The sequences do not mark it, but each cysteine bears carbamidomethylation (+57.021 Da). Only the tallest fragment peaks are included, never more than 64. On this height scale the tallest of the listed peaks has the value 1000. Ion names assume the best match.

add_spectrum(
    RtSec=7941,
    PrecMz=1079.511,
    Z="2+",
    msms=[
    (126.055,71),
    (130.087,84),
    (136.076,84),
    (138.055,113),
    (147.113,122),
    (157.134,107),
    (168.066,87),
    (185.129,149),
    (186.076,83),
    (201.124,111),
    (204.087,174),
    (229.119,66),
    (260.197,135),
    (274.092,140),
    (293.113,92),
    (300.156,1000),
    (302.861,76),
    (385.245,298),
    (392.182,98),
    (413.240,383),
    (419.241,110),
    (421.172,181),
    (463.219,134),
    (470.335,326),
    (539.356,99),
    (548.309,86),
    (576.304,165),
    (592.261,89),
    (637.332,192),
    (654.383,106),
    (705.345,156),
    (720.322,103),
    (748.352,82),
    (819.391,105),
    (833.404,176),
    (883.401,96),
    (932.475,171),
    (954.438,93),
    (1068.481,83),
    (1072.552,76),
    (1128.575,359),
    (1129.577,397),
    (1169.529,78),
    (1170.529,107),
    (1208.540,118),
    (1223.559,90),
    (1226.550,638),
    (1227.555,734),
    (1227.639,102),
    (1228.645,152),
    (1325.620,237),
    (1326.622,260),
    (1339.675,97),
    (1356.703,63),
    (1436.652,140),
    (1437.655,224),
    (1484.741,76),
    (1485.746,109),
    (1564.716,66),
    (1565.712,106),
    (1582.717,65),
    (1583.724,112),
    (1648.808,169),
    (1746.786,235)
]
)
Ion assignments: 147.113 = y1 | 260.197 = y2 | 470.335 = y4 | 637.332 = y5 | 883.401 = y7 | 954.438 = y8 | 1068.481 = y9 | 1169.529 = y10 | 1226.550 = y11 | 1325.620 = y12 | 1582.717 = y14 | 185.129 = b2 | 300.156 = b3 | 413.240 = b4 | 576.304 = b5 | 705.345 = b6 | 833.404 = b7 | 932.475 = b8 | 130.087 = y1-NH3 | 539.356 = y5-H3PO4 | 654.383 = y6-H3PO4 | 1128.575 = y11-H3PO4 | 1208.540 = y11-H2O | 1227.639 = y12-H3PO4 | 1436.652 = y13-NH3 | 1484.741 = y14-H3PO4 | 1564.716 = y14-H2O | 157.134 = a2 | 385.245 = a4 | 548.309 = a5 | 201.124 = ID-CO internal | 229.119 = ID internal | 293.113 = YE internal | 392.182 = DIY internal | 421.172 = YEQ internal | 136.076 = Imm-Y | 1129.577 = y11-H3PO4 isotope | 1170.529 = y10 isotope | 1227.555 = y11 isotope | 1228.645 = y12-H3PO4 isotope | 1326.622 = y12 isotope | 1437.655 = y13-NH3 isotope | 1485.746 = y14-H3PO4 isotope | 1565.712 = y14-H2O isotope | 1583.724 = y14 isotope
Hits:
1. AIDIYEQVGTNAMDS[+79.9663]PLLK	confident, 99%
Molecular formula: C91H149N22O34PS | Matched intensity: 81% | Bond coverage: 15 of 18 | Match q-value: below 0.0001 | Protein: Alpha-soluble NSF attachment protein (NAPA, P54920) | Location: 181-199

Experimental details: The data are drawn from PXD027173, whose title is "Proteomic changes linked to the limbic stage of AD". The sample originates from Homo sapiens. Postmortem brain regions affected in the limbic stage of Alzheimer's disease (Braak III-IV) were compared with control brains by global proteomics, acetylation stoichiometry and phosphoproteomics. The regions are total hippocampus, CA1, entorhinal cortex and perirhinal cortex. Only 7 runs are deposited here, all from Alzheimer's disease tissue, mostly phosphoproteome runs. Experimental condition: material: brain tissue, entorhinal cortex; clinical group: Alzheimer's disease (Braak stage III-IV); extract: Fe(III)-IMAC phosphopeptide enrichment. Cleavage enzyme: trypsin. Fragmentation by HCD; spectra measured on Q Exactive HF.